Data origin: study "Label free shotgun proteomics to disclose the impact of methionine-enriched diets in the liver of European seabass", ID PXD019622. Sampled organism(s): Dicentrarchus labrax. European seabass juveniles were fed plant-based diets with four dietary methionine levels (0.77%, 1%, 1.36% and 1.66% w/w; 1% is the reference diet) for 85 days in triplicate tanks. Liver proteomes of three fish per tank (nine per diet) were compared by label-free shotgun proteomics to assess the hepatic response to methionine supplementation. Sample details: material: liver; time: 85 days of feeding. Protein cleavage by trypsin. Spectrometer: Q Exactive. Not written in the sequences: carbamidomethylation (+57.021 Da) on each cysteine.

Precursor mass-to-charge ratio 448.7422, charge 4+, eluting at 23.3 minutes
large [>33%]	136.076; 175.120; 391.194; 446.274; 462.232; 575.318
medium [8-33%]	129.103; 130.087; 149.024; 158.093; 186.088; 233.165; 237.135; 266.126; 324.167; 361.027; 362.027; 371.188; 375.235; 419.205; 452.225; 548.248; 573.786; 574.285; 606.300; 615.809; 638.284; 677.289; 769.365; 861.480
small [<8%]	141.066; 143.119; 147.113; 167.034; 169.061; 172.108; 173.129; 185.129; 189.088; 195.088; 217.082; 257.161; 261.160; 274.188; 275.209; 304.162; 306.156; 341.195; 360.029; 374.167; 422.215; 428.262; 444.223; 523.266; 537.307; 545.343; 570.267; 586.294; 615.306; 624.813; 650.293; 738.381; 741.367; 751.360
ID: ANVHTLTGHTNTVATVR [almost certain]
Modifications: none
Share of listed intensity explained: 29%
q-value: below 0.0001
Source protein: Pleiotropic regulator 1 (plrg1, A0A8C4INM6)
Location: 318-334
Species: Dicentrarchus labrax
Neutral mass: 1790.940 Da
Interpreted peaks: a2 = 158.093; b2-NH3 = 169.061; y1 = 175.120; b2 = 186.088; a3 = 257.161; y2 = 274.188; y3 = 375.235; b4 = 422.215; y4-H2O = 428.262; y4 = 446.274; internal-NVHT = 452.225; b5 = 523.266; y5 = 545.343; b11++ = 573.786; b12-H2O++ = 615.306; b12-H2O++ 13C = 615.809; y8 = 861.480